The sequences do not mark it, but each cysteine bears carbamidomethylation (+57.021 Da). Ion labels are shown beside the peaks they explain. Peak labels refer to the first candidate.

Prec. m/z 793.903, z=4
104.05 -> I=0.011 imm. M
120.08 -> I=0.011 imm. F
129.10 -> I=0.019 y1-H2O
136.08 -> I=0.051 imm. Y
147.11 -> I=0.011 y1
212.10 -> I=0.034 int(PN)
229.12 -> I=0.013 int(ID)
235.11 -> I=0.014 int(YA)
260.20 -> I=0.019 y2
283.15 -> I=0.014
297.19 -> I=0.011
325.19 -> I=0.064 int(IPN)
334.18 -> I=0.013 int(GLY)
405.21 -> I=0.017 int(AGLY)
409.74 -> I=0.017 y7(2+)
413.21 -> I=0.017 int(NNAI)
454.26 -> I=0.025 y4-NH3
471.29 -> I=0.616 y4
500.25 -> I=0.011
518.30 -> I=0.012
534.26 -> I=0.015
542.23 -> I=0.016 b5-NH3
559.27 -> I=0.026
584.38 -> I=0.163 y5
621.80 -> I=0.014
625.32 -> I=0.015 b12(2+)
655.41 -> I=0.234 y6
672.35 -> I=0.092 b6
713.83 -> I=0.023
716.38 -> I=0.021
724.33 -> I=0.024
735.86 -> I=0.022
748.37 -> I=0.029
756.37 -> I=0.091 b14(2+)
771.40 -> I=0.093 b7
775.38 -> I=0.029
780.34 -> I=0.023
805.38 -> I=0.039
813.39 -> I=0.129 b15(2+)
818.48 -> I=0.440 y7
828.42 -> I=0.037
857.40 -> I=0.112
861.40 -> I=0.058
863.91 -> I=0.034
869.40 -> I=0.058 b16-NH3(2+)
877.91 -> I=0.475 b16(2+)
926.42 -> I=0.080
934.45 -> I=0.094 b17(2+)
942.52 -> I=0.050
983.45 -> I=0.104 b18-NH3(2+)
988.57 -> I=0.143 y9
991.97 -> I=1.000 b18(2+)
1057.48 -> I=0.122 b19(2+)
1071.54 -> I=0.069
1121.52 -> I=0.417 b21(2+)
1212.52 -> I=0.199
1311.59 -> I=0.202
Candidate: MKNNAIVGNIGHFDNEIDMAGLYAIPNIK
Certainty: 0.99
Modifications: none
Cleavages seen: 17 of 28
Protein match: Adenosylhomocysteinase (PPAR00522_LOCUS1099, A0A7S0UR49)
Residues: 339-367
Neutral mass: 3171.583 Da
Order not fixed by the main ion series: M1-I6, G8-H12, F13-D14, P26-N27

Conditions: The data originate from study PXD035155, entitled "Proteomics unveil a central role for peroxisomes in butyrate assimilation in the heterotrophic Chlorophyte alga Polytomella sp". The sample was obtained from Polytomella sp. SAG 198.80. Experimental condition: strain: SAG 198.80; material: cells; medium: HAP medium with acetate (1 gC/L); time: exponential growth phase. Enzyme: trypsin. Mass spectrometer: Q Exactive HF.